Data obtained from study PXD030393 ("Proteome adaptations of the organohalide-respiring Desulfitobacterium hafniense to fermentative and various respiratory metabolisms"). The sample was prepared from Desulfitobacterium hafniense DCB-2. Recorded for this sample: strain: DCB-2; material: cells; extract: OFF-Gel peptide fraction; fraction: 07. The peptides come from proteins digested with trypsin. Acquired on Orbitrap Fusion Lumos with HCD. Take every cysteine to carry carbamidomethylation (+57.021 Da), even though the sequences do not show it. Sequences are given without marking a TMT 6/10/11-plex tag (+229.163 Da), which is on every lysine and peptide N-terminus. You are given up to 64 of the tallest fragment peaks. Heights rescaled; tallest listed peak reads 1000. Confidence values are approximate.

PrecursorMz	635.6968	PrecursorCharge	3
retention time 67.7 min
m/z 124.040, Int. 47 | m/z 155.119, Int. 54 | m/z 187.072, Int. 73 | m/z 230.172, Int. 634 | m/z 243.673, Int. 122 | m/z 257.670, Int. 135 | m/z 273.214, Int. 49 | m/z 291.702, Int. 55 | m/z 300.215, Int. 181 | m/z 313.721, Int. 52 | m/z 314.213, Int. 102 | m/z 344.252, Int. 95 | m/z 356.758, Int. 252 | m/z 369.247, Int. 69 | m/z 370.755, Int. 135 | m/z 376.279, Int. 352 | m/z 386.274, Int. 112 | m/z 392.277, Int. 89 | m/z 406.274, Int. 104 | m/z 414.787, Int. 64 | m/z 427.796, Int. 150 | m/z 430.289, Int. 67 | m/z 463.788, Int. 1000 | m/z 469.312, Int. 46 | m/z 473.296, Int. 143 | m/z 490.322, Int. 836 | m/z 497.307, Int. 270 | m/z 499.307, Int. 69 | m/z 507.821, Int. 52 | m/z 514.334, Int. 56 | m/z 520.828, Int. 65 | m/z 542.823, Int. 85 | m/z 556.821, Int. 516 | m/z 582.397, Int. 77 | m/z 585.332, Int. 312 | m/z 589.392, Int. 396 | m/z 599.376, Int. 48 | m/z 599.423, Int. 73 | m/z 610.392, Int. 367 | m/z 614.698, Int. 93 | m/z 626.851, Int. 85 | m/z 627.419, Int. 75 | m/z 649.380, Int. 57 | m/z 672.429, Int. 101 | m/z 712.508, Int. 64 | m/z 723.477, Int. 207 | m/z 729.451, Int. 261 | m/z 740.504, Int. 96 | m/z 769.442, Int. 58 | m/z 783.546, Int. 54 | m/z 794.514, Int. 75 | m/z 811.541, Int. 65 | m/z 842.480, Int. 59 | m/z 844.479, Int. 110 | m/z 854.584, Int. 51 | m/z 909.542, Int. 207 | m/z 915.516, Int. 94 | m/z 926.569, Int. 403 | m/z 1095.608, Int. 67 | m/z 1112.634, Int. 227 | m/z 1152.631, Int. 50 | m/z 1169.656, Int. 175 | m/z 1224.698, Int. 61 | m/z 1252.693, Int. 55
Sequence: RQILADADGM(+15.99)VNK - 0.99
Theoretical neutral mass: 1904.0555 Da
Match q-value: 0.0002
Annotation:
y1 +K	376.279
y2 +N	490.322
y3 +V	589.392
b1 +R	386.274
b2 +Q	514.334
b2++	257.670
b3 +I	627.419
b3++	314.213
b4 +L	740.504
b4++	370.755
b5 +A	811.541
b5++	406.274
b6 +D	926.569
b6++	463.788
b7++ +A	499.307
b8 +D	1112.634
b8++	556.821
b9 +G	1169.656
b9++	585.332
y2-NH3	473.296
y4-CH4SO	672.429
y5-CH4SO	729.451
y6-CH4SO	844.479
y7-CH4SO	915.516
b2-NH3	497.307
b3-NH3	610.392
b4-NH3	723.477
b5-NH3	794.514
b6-NH3	909.542
b8-NH3	1095.608
b9-NH3	1152.631
b10-CH4SO	1252.693
a3	599.423
a4	712.508
a5	783.546
int(AD)	187.072
tag ion	230.172